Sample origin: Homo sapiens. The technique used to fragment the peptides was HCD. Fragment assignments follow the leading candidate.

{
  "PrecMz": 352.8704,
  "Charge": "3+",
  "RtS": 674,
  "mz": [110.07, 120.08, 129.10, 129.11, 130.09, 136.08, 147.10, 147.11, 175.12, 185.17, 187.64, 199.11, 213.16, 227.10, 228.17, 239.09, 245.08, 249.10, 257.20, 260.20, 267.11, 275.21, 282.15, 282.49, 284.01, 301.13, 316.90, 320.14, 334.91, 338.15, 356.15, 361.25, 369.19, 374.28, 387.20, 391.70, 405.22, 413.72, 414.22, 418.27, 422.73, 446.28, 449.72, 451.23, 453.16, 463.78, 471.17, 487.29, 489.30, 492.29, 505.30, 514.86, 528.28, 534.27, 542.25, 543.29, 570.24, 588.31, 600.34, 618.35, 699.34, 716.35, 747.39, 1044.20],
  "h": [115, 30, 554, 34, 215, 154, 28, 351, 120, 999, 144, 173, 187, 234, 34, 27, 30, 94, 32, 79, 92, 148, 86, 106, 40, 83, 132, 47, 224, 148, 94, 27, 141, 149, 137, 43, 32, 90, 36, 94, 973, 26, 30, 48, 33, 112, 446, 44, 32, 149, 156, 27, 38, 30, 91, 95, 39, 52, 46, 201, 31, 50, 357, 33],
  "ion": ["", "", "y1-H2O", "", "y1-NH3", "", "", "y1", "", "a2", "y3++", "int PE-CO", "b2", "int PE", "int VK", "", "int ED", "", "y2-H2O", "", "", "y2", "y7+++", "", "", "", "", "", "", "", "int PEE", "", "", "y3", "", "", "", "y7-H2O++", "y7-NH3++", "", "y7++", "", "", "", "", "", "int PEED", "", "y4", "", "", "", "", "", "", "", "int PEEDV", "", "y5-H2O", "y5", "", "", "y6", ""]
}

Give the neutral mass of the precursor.
1055.589 Da, obtained as 3 × (m/z − 1.00728).

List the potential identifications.
LVPEEDVKK
Match probability: 99%
Competing matches: none in contention